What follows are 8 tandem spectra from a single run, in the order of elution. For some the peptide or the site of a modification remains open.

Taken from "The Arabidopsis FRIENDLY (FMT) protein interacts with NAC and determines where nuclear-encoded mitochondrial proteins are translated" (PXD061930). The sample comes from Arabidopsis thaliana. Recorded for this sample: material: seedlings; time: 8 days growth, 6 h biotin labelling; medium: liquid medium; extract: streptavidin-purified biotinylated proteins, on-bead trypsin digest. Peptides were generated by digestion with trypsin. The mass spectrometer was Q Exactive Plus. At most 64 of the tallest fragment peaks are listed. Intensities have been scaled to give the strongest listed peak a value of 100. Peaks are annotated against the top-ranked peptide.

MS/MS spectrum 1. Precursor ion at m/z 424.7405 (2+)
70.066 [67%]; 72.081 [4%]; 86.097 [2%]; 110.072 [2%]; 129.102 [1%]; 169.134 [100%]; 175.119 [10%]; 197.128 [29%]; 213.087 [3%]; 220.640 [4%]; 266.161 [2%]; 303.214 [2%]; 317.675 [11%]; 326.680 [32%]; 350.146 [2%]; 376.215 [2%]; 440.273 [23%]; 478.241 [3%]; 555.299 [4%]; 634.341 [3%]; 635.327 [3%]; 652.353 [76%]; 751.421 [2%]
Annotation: 175.119 (y1 +R), 652.353 (y5), 326.680 (y5++), 197.128 (b2 +VP), 634.341 (y5-H2O), 635.327 (y5-NH3), 317.675 (y5-H2O++), 169.134 (a2), 478.241 (int. AYSR), 70.066 (Imm-P), 72.081 (Imm-V)
Proposed peptide: VPAYSRR
How sure: 35%
Could also be: PVAYSRR (confidence 5%); anything else (confidence 60%)
The peaks leave doubt about the order of one residue pair.

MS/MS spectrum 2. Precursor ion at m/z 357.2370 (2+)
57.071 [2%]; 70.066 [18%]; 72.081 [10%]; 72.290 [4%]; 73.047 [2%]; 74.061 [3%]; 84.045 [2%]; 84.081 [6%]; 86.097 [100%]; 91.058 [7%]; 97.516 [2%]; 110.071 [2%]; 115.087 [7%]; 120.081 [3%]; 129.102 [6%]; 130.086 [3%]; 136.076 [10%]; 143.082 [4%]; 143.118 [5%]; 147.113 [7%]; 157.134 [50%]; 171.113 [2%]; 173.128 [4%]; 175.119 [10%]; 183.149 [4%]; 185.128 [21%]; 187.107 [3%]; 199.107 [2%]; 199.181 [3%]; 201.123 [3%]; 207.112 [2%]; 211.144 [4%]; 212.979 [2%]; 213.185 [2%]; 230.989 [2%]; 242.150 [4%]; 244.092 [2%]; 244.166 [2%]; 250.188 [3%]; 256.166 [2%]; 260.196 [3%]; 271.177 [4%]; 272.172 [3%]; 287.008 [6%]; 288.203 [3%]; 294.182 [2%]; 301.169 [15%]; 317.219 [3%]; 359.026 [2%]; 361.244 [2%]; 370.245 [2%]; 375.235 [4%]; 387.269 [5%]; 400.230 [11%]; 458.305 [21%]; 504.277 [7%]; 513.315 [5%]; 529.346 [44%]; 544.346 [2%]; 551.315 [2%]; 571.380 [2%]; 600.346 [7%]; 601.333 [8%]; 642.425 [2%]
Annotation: 175.119 (y1 +R), 288.203 (y2 +I), 387.269 (y3 +V), 458.305 (y4 +A), 529.346 (y5 +A), 642.425 (y6 +L), 185.128 (b2 +AL), 256.166 (b3 +A), 271.177 (y2-NH3), 370.245 (y3-NH3), 157.134 (a2), 115.087 (int. AA-CO), 143.082 (int. AA), 143.118 (int. AV-CO), 171.113 (int. AV), 242.150 (int. AAV), 72.081 (Imm-V), 86.097 (Imm-L/I)
Proposed peptide: ALAAVIR
How sure: 99%

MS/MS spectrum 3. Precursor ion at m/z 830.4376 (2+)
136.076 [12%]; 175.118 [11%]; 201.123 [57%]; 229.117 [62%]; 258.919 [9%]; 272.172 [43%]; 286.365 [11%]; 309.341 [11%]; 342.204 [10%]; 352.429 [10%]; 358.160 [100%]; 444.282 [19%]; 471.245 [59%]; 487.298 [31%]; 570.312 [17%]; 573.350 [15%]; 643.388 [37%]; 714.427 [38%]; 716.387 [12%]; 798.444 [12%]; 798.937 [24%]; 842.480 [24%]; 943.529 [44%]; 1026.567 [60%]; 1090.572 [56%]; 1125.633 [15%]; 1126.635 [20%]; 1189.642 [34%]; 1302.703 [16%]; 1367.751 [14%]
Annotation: 175.118 (y1 +R), 272.172 (y2 +P), 487.298 (y4 +SK), 643.388 (y6 +GV), 714.427 (y7 +A), 842.480 (y8 +Q), 943.529 (y9 +T), 1090.572 (y10 +M(ox)), 1189.642 (y11 +V), 1302.703 (y12 +L), 716.387 (y13++ +E), 229.117 (b2 +DI), 358.160 (b3 +E), 471.245 (b4 +L), 570.312 (b5 +V), 1026.567 (y10-CH4SO), 1125.633 (y11-CH4SO), 201.123 (a2), 798.444 (precursor-CH4SO++), 342.204 (int. ELV), 1126.635 (y11-CH4SO isotope)
Proposed peptide: DIELVM(ox)TQAGVSKPR
How sure: 99%

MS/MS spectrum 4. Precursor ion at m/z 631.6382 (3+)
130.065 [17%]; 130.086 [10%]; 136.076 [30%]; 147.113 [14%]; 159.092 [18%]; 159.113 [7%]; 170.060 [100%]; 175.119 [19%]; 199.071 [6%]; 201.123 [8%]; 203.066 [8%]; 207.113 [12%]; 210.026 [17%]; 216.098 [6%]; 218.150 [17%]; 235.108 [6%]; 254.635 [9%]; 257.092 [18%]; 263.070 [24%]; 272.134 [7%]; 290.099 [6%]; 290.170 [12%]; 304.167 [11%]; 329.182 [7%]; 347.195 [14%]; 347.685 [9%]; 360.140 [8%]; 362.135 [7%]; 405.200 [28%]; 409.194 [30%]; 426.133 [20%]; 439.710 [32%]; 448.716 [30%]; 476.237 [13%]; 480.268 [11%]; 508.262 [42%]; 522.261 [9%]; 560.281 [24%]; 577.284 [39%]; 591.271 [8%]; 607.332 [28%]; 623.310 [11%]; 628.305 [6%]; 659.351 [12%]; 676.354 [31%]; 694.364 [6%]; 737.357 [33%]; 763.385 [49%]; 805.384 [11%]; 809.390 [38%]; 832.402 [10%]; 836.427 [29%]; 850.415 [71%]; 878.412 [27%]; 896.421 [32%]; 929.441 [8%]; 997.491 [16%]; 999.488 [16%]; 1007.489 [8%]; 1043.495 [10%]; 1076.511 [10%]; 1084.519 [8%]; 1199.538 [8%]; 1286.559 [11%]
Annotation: 147.113 (y1 +K), 218.150 (y2 +A), 347.195 (y3 +E), 476.237 (y4 +E), 577.284 (y5 +T), 676.354 (y6 +V), 763.385 (y7 +S), 850.415 (y8 +S), 997.491 (y9 +F), 1084.519 (y10 +S), 1199.538 (y11 +D), 272.134 (b2 +DR), 409.194 (b3 +H), 508.262 (b4 +V), 254.635 (b4++), 607.332 (b5 +V), 304.167 (b5++), 694.364 (b6 +S), 347.685 (b6++), 809.390 (b7 +D), 405.200 (b7++), 896.421 (b8 +S), 448.716 (b8++), 1043.495 (b9 +F), 130.086 (y1-NH3), 201.123 (y2-NH3), 329.182 (y3-H2O), 832.402 (y8-H2O), 591.271 (y11-H2O++), 878.412 (b8-H2O), 439.710 (b8-H2O++), 480.268 (a4), 203.066 (int. SD), 207.113 (int. SF-CO), 235.108 (int. SF), 290.099 (int. SDS), 360.140 (int. TEE)
Proposed peptide: DRHVVSDSFSSVTEEAK
How sure: 99%

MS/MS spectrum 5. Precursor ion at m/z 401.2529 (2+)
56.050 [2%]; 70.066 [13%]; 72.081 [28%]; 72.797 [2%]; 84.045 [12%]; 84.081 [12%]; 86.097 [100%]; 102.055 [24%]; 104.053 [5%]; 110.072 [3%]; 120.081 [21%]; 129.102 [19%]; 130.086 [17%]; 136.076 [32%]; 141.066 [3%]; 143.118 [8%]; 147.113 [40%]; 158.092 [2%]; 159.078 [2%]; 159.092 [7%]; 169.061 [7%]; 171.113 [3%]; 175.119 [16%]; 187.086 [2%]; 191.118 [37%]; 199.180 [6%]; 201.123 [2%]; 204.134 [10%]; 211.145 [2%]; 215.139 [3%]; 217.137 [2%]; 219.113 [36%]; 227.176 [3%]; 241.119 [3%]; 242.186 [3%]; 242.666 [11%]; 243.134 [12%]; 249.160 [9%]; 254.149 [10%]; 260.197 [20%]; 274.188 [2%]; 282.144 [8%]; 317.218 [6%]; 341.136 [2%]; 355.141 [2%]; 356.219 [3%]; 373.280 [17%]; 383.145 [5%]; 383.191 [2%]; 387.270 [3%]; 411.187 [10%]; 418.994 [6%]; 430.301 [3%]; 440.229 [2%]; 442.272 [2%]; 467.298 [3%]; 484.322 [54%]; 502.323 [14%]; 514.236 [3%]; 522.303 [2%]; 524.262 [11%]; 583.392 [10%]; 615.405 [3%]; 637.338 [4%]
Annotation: 175.119 (y1 +R), 274.188 (y2 +V), 387.270 (y3 +L), 484.322 (y4 +P), 242.666 (y4++), 583.392 (y5 +V), 219.113 (b2 +AF), 158.092 (y1-NH3), 467.298 (y4-NH3), 191.118 (a2), 211.145 (int. PL), 70.066 (Imm-P), 72.081 (Imm-V), 86.097 (Imm-L/I), 120.081 (Imm-F)
Proposed peptide: AFVPLVR
How sure: 95%

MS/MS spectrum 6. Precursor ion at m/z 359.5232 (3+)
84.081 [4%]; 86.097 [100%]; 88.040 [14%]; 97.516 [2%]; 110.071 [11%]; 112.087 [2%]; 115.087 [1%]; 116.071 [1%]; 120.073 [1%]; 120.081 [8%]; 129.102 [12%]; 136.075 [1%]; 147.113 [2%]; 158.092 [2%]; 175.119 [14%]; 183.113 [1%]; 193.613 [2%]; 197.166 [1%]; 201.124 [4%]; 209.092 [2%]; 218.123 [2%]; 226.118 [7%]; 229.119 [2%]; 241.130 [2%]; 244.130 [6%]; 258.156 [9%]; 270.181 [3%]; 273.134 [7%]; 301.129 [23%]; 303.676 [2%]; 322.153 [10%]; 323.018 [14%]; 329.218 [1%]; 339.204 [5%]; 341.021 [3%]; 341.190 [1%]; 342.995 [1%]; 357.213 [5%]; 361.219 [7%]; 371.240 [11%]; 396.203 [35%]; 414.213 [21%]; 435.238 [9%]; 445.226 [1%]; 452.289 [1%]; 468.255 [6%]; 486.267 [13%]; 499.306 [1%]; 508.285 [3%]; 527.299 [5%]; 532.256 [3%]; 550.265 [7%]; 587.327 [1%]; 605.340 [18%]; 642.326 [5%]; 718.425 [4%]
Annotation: 175.119 (y1 +R), 322.153 (y2 +M(ox)), 435.238 (y3 +L), 218.123 (y3++), 550.265 (y4 +D), 301.129 (b2 +HY), 414.213 (b3 +L), 527.299 (b4 +L), 642.326 (b5 +D), 158.092 (y1-NH3), 258.156 (y2-CH4SO), 371.240 (y3-CH4SO), 486.267 (y4-CH4SO), 532.256 (y4-H2O), 396.203 (b3-H2O), 273.134 (a2), 499.306 (a4), 86.097 (Imm-L/I), 88.040 (Imm-D), 110.071 (Imm-H), 112.087 (Imm-R-NH3), 136.075 (Imm-Y)
Proposed peptide: HYLLDLM(ox)R
How sure: 99%
Further peaks fit a co-eluting peptide: IDKLPFSVR (3+), giving 229.119 (b2), 357.213 (b3), 361.219 (y3), 508.285 (y4), 605.340 (y5), 718.425 (y6)

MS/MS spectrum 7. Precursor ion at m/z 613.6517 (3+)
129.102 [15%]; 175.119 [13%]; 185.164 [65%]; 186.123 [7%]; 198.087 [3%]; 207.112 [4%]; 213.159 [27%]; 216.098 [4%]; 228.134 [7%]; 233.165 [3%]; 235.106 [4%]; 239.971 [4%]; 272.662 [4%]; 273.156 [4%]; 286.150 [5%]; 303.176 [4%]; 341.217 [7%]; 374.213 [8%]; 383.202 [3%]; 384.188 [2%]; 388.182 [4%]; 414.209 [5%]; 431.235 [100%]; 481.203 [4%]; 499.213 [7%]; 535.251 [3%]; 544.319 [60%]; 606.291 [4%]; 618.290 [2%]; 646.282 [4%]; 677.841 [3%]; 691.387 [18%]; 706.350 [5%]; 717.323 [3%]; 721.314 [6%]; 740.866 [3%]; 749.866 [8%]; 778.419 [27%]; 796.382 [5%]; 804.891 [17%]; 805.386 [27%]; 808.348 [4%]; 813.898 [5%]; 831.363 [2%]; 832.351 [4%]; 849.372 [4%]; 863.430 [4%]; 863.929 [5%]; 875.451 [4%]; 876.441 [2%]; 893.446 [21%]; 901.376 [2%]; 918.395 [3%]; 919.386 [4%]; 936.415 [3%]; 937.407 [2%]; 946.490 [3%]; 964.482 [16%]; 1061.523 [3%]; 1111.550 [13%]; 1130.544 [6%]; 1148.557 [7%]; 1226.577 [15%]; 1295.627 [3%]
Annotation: 175.119 (y1 +R), 303.176 (y2 +Q), 374.213 (y3 +A), 431.235 (y4 +G), 544.319 (y5 +L), 272.662 (y5++), 691.387 (y6 +F), 778.419 (y7 +S), 893.446 (y8 +D), 964.482 (y9 +A), 1111.550 (y10 +F), 1226.577 (y11 +D), 677.841 (y12++ +K), 706.350 (y13++ +G), 749.866 (y14++ +S), 813.898 (y15++ +Q), 863.430 (y16++ +V), 213.159 (b2 +IV), 341.217 (b3 +Q), 946.490 (b9), 1061.523 (b10 +D), 1148.557 (b11 +S), 1295.627 (b12 +F), 286.150 (y2-NH3), 414.209 (y4-NH3), 740.866 (y14-H2O++), 804.891 (y15-H2O++), 805.386 (y15-NH3++), 1130.544 (b11-H2O), 185.164 (a2), 186.123 (int. GK), 198.087 (int. QS-H2O), 207.112 (int. SF-CO), 216.098 (int. QS), 228.134 (int. VQ), 235.106 (int. SF), 273.156 (int. SGK), 388.182 (int. SGKD), 863.929 (y16++ isotope)
Proposed peptide: IVQSGKDFADSFLGAQR
How sure: 99%

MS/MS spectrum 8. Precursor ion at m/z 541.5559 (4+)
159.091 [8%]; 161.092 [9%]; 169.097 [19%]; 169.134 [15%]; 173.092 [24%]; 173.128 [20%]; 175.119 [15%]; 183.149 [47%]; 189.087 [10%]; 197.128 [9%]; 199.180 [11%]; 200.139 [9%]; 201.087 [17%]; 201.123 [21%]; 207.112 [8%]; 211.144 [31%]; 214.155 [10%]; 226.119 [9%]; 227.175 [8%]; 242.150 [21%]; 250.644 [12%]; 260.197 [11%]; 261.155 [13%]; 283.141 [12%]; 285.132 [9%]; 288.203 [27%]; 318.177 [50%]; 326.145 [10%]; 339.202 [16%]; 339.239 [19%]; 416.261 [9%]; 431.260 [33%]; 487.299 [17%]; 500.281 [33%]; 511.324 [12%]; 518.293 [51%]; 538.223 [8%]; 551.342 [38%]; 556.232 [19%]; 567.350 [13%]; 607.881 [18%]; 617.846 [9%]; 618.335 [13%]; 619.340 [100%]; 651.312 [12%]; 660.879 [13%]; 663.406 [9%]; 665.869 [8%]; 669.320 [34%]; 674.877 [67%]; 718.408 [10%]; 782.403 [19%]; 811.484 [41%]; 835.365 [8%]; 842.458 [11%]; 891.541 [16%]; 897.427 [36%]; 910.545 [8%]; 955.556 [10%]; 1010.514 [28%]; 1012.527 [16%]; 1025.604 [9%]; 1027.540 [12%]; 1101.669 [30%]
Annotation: 261.155 (y2 +NK), 318.177 (y3 +G), 431.260 (y4 +L), 518.293 (y5 +S), 619.340 (y6 +T), 718.408 (y7 +V), 1025.604 (y10 +PLP), 189.087 (b2 +TS), 326.145 (b3 +H), 556.232 (b5 +TE), 669.320 (b6 +L), 782.403 (b7 +L), 897.427 (b8 +D), 1010.514 (b9 +L), 618.335 (b11++ +KP), 674.877 (b12++ +L), 500.281 (y5-H2O), 250.644 (y5-H2O++), 538.223 (b5-H2O), 651.312 (b6-H2O), 665.869 (b12-H2O++), 161.092 (a2), 169.134 (int. PV-CO), 173.128 (int. VT-CO), 183.149 (int. PL-CO), 197.128 (int. PV), 199.180 (int. LL-CO), 201.123 (int. VT), 211.144 (int. PL), 227.175 (int. LL), 339.239 (int. LKP)
Proposed peptide: TSHTELLDLKPLPVTSLGNK
How sure: 99%